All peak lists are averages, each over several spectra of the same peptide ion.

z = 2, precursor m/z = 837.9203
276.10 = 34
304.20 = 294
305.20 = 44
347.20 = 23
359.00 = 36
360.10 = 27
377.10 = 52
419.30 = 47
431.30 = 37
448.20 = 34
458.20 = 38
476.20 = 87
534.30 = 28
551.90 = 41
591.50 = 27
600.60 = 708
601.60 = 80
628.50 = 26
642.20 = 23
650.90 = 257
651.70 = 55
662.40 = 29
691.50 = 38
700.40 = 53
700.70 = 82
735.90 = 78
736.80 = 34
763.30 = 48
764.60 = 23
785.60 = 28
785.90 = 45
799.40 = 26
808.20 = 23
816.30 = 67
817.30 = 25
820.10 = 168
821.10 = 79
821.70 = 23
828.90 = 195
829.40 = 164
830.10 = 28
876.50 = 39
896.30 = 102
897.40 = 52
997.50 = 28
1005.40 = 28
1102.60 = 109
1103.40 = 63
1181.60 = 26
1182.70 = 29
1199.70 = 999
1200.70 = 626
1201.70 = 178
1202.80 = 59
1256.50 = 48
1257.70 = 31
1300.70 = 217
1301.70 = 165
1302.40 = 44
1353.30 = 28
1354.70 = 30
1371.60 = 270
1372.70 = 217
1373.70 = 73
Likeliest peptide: GFAVTPPELTKDDER
Probability: 99%
Mods: none; Molecular formula: C73H115N19O26; Share of listed intensity explained: 72%; Bond coverage: 11 of 14; Protein match: 2,3-bisphosphoglycerate-dependent phosphoglycerate mutase (gpmA, P62707); Residues: 118-132; Order not shown by the fragments: G1-F2, P7-E8, E14-R15
Ions assigned: {"276.10": "b3", "304.20": "y2", "347.20": "a4", "419.30": "y3", "448.20": "a5", "458.20": "b5-18", "476.20": "b5", "534.30": "y4", "551.90": "y9^2", "600.60": "y10^2", "650.90": "y11^2", "662.40": "y5", "700.70": "y12^2", "735.90": "y13^2", "763.30": "y6", "799.40": "b8", "828.90": "precursor-18^2", "876.50": "y7", "1102.60": "y9", "1103.40": "y9 13C", "1181.60": "y10-18", "1182.70": "y10-17", "1199.70": "y10", "1200.70": "y10 13C", "1300.70": "y11", "1301.70": "y11 13C", "1354.70": "b13-17", "1371.60": "b13", "1372.70": "b13 13C"}

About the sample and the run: Sample source (organism): Escherichia coli. The peptide ions were fragmented by CID. MS2 resolution: low (0.5 m/z tolerance).